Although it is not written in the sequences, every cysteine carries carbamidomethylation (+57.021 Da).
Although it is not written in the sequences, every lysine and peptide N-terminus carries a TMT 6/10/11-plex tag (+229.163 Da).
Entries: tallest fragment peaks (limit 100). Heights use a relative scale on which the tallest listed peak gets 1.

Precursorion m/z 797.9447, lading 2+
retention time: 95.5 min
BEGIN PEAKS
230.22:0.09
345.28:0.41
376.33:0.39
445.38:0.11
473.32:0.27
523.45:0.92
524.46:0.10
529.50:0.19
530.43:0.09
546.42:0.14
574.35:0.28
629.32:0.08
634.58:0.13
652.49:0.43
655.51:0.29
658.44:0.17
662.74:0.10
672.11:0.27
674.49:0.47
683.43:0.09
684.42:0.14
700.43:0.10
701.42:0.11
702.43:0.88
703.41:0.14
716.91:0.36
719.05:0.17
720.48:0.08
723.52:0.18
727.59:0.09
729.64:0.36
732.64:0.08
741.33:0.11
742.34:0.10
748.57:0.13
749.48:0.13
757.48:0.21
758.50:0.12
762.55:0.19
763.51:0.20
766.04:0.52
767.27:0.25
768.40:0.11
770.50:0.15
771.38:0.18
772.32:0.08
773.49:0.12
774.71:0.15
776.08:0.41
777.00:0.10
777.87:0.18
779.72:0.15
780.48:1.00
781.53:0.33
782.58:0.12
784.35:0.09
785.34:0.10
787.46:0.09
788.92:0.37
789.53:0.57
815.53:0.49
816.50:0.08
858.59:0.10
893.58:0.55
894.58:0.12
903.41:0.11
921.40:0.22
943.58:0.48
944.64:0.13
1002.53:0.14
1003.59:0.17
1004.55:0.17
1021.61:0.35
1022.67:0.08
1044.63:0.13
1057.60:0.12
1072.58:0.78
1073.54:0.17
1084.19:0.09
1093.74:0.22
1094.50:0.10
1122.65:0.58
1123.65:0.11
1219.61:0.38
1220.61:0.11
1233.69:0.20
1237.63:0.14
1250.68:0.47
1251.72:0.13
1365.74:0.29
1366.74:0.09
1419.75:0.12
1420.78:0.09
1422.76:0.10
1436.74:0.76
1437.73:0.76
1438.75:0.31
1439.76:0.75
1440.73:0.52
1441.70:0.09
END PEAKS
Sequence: DQTQIQEFK [99%]
Modified residues: only the fixed ones | Chemical formula: C65[13C]8H117N15[15N]2O22 | Mass error: -1.2 ppm | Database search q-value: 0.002 | Order taken from the database: none
Peak labels: 780.48 is y(4), 523.45 is y(2), 702.43 is b(4), 1072.58 is b(7), 1122.65 is y(7), 893.58 is y(5), 815.53 is b(5), 943.58 is b(6), 1250.68 is y(8), 652.49 is y(3), 345.28 is b(1), 376.33 is y(1), 1219.61 is b(8), 788.92 is p-H2O++, 1021.61 is y(6), 781.53 is y(4) isotope, 574.35 is b(3), 473.32 is b(2), 763.51 is y(4)-NH3, 1233.69 is y(8)-NH3, 1003.59 is y(6)-H2O, 1073.54 is b(7) isotope, 684.42 is b(4)-H2O, 546.42 is a(3), 703.41 is b(4) isotope, 944.64 is b(6) isotope, 1251.72 is y(8) isotope, 1044.63 is a(7), 894.58 is y(5) isotope, 1123.65 is y(7) isotope, 1220.61 is b(8) isotope, 445.38 is a(2), 524.46 is y(2) isotope, 1022.67 is y(6) isotope, 816.50 is b(5) isotope

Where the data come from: The sample is from Mus musculus. The peptides result from digestion with trypsin. MS/MS on Orbitrap Fusion Lumos, fragmentation by CID. Low-resolution MS/MS; allow 0.5 m/z on fragment masses.